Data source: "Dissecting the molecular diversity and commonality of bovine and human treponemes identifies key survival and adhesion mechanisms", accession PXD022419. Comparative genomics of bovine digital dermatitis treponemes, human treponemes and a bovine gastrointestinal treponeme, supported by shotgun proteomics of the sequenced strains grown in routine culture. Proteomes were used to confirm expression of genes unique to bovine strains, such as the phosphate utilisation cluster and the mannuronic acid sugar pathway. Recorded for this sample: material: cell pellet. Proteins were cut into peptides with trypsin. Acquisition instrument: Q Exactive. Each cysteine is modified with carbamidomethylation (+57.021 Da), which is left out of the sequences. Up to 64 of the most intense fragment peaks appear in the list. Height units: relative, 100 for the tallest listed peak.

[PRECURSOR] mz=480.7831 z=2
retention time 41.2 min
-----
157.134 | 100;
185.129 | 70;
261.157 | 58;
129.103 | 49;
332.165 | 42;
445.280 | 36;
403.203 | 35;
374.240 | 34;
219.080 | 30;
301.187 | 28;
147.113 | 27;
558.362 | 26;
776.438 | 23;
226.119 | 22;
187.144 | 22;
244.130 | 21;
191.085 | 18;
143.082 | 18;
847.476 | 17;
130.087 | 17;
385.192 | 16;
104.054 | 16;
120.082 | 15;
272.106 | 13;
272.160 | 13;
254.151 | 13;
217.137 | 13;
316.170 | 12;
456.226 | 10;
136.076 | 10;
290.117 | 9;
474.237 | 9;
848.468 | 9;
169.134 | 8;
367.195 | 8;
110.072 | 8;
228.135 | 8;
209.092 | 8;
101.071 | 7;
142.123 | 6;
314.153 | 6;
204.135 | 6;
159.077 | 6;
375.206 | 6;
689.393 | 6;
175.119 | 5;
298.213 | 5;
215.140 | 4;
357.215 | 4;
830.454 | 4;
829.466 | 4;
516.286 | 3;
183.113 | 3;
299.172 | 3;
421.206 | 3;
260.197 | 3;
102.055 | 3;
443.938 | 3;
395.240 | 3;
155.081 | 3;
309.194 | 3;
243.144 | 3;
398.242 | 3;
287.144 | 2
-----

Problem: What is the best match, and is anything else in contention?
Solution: IASMLALNK
Confidence: 99%

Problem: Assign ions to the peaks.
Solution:
M immonium: 104.054
y1-18: 129.103
y1-17: 130.087
y1: 147.113
a2: 157.134
AS internal: 159.077
b2: 185.129
SM-28 internal: 191.085
SM internal: 219.080
LN internal: 228.135
y2-18: 243.144
y2-17: 244.130
b3-18: 254.151
y2: 261.157
ASM-18 internal: 272.106
b3: 272.160
ASM internal: 290.117
LAL internal: 298.213
ALN internal: 299.172
SML-18 internal: 314.153
MLA internal: 316.170
SML internal: 332.165
y3-17: 357.215
y3: 374.240
a4: 375.206
b4-18: 385.192
b4: 403.203
y4: 445.280
b5: 516.286
y5: 558.362
y7: 776.438
y8-18: 829.466
y8-17: 830.454
y8: 847.476

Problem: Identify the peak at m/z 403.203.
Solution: mz=403.203; ion=b4; description=the first 4 residues (IASM), charge 1+

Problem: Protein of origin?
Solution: Uncharacterized protein (HMPREF9195_01999, A0AA87TE66, Treponema medium), residues 115 to 123.

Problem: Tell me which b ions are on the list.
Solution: b2, b3, b4 and b5.